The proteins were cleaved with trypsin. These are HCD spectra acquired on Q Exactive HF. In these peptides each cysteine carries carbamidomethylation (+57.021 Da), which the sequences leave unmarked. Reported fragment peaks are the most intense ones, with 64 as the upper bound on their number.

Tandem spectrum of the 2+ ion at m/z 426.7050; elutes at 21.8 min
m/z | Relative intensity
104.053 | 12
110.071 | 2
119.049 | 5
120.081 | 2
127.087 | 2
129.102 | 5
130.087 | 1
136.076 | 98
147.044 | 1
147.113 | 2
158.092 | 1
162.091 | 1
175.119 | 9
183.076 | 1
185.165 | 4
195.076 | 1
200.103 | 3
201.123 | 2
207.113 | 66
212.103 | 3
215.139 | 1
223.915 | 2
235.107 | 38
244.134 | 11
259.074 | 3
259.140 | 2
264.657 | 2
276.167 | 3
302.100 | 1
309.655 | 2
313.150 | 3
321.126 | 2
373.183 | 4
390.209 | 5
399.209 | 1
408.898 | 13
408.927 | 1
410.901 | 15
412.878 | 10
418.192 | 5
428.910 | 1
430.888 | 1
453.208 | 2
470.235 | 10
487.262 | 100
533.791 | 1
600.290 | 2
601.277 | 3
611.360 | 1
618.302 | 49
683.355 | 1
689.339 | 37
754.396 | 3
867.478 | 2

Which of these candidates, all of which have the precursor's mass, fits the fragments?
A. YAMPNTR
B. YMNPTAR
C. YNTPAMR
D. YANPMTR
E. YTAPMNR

Option A.

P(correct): 0.99
Matched peaks: 104.053 is immonium M; 136.076 is immonium Y; 158.092 is y1-NH3; 175.119 is y1; 207.113 is a2; 212.103 is internal-PN; 235.107 is b2; 244.134 is y4++; 259.140 is y2-NH3; 276.167 is y2; 309.655 is y5++; 313.150 is internal-PNT; 373.183 is y3-NH3; 390.209 is y3; 418.192 is precursor-NH3++; 470.235 is y4-NH3; 487.262 is y4; 600.290 is y5-H2O; 601.277 is y5-NH3; 618.302 is y5; 689.339 is y6